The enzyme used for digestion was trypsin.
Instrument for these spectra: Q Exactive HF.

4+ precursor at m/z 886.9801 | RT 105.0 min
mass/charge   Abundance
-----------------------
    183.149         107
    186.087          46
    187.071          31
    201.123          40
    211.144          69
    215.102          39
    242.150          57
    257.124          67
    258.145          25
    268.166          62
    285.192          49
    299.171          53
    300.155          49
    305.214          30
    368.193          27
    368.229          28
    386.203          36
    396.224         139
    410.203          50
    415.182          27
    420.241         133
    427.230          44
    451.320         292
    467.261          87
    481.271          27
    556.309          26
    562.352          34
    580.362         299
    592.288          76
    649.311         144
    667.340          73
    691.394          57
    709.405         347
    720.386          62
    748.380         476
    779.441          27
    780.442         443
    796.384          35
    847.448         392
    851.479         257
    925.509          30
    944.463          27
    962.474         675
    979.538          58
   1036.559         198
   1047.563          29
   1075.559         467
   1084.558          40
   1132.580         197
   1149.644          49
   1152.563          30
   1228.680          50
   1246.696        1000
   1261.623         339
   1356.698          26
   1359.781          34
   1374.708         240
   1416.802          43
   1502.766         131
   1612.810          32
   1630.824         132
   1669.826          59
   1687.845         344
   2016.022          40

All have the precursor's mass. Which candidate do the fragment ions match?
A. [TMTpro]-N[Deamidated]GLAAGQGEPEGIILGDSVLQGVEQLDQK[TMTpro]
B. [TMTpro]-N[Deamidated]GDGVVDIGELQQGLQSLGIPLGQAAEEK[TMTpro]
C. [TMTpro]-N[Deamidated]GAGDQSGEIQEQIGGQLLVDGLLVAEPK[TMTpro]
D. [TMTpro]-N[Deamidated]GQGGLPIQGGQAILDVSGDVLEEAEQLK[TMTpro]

[TMTpro]-N[Deamidated]GDGVVDIGELQQGLQSLGIPLGQAAEEK[TMTpro], listed as B. Matched b and y ions per candidate: 2 for A, 25 for B, 2 for C and 2 for D.

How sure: 99%
Marked peaks: 183.15 = internal-IP-CO, 186.09 = internal-QG, 187.07 = internal-GE, 201.12 = internal-SL, 211.14 = internal-IP, 215.10 = internal-VD, 242.15 = internal-LQ, 257.12 = internal-QQ, 258.15 = internal-SLG, 268.17 = internal-GIP, 299.17 = internal-QGL, 300.16 = internal-IGE, 305.21 = tag ion, 386.20 = internal-GLQS, 396.22 = internal-PLGQ, 415.18 = internal-DIGE, 420.24 = b1, 427.23 = internal-LQQG, 451.32 = y1, 467.26 = internal-PLGQA, 481.27 = y6-H2O^2+, 562.35 = y2-H2O, 580.36 = y2, 592.29 = b3, 649.31 = b4, 691.39 = y3-H2O, 709.41 = y3, 720.39 = a5, 748.38 = b5, 780.44 = y4, 847.45 = b6, 851.48 = y5, 944.46 = b7-H2O, 962.47 = b7, 979.54 = y6, 1036.56 = y7, 1047.56 = a8, 1075.56 = b8, 1132.58 = b9, 1149.64 = y8, 1228.68 = y9-H2O, 1246.70 = y9, 1261.62 = b10, 1356.70 = b11-H2O, 1359.78 = y10, 1374.71 = b11, 1416.80 = y11, 1502.77 = b12, 1612.81 = b13-H2O, 1630.82 = b13, 1669.83 = b14-H2O, 1687.85 = b14, 2016.02 = b17